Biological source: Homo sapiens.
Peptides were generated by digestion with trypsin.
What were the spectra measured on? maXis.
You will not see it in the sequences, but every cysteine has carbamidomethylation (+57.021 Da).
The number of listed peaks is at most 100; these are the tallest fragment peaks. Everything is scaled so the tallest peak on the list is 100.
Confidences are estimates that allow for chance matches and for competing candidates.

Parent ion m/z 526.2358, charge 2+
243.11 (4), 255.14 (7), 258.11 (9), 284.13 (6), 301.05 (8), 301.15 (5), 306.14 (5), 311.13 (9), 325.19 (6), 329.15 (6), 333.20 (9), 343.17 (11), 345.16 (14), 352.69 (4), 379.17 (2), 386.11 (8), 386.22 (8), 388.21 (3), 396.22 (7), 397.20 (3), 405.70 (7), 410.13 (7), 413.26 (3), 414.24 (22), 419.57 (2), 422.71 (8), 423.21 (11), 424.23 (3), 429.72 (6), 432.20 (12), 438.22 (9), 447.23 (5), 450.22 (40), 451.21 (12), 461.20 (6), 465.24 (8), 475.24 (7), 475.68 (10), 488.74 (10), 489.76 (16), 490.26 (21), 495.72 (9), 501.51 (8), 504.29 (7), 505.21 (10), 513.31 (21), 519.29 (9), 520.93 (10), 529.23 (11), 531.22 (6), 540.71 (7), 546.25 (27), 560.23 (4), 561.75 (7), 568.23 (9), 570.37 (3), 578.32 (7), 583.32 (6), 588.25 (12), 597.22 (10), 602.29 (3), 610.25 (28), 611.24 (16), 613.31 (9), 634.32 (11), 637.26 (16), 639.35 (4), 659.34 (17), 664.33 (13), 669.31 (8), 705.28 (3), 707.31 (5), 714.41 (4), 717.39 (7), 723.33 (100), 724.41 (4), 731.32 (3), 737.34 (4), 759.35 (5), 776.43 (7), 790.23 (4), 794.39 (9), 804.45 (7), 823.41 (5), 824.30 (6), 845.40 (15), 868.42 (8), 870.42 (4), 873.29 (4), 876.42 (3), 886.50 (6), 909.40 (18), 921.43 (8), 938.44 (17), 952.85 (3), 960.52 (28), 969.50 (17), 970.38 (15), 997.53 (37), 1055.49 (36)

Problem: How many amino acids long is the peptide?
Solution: Residue count: 10.

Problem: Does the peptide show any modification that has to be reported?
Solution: Yes. The peptide carries the following: deamidation on N3 and oxidation on M9.

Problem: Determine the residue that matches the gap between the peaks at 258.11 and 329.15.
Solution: The gap is 71.04, which matches alanine (A), residue mass 71.04.

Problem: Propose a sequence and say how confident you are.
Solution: AAN[Deamidated]ALCAGM[Oxidation]R, probability 0.99

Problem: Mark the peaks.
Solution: 379.17 [y3], 450.22 [y4], 610.25 [y5], 723.33 [y6], 794.39 [y7], 909.40 [y8], 258.11 [b3], 329.15 [b4], 386.22 [y4-CH4SO], 546.25 [y5-CH4SO], 659.34 [y6-CH4SO], 311.13 [b4-H2O], 424.23 [b5-H2O], 301.15 [a4]

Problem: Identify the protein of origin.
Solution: Intelectin-1 (ITLN1, Q8WWA0), residues 246 to 255.